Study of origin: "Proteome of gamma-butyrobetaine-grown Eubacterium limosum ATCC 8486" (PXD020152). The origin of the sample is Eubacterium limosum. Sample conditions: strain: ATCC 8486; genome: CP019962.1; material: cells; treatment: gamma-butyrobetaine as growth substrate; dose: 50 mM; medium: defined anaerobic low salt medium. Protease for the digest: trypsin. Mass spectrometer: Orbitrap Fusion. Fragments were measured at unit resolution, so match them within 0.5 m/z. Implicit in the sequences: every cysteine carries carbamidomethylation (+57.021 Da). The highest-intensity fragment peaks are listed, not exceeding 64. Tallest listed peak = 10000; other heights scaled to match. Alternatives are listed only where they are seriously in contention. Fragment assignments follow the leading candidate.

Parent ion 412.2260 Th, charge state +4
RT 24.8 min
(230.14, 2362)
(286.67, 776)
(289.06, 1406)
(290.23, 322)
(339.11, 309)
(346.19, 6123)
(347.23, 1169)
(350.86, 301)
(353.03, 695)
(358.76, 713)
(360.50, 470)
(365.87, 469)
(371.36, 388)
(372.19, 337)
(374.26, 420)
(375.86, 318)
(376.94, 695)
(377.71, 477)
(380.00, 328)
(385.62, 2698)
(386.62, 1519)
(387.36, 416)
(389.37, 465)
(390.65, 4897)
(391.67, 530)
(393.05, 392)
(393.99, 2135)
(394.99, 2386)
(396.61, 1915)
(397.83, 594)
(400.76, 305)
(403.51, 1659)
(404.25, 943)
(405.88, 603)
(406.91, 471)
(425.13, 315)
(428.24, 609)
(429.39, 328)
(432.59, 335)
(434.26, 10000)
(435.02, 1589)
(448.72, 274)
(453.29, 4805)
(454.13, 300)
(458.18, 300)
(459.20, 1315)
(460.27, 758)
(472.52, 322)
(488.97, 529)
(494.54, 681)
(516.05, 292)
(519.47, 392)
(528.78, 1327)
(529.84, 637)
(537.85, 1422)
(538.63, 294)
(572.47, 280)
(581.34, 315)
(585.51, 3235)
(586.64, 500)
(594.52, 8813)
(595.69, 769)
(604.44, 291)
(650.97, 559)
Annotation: 230.14 (b4++ or y5++), 289.06 (y3), 346.19 (y4), 434.26 (b12+++), 453.29 (b13+++), 459.20 (y5 or b4), 528.78 (b10-H2O++), 537.85 (b10++), 585.51 (b11-H2O++ or y12-H2O++), 594.52 (y12++ or b11++)
Suggested sequence: SPHHTISNISLIGGGR
Assignment confidence: secure, 99%
Molecular formula: C70H116N24O22 | Residues whose order the peaks leave open: S1-S10, G14-R16